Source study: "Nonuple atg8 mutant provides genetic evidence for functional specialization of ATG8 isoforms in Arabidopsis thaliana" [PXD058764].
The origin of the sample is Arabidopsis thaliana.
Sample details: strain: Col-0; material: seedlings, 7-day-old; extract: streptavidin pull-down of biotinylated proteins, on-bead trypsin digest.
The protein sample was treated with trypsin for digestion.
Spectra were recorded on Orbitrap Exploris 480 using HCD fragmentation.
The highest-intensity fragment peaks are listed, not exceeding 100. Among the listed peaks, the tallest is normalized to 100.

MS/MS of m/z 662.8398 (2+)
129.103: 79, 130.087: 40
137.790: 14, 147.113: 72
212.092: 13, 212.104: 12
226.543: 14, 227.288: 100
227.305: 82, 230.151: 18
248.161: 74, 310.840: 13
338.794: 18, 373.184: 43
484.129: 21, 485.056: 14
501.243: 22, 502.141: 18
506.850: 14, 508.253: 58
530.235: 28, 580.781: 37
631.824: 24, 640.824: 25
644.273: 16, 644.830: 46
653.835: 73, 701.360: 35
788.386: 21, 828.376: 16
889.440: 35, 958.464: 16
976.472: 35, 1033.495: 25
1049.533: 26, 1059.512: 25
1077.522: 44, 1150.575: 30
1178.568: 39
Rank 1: RTDQLSSTSTTK (almost certain)
Bond coverage: 8 of 11 | Neutral mass: 1323.665 Da | Order not shown by the fragments: R1-D3, L5-S6
What each peak is:
  129.103 y1-H2O
  130.087 y1-NH3
  147.113 y1
  230.151 y2-H2O
  248.161 y2
  373.184 b3
  501.243 b4
  580.781 b11-H2O 2+
  653.835 p-H2O 2+
  701.360 b6
  788.386 b7
  889.440 b8
  958.464 b9-H2O
  976.472 b9
  1059.512 b10-H2O
  1077.522 b10
  1150.575 a11
  1178.568 b11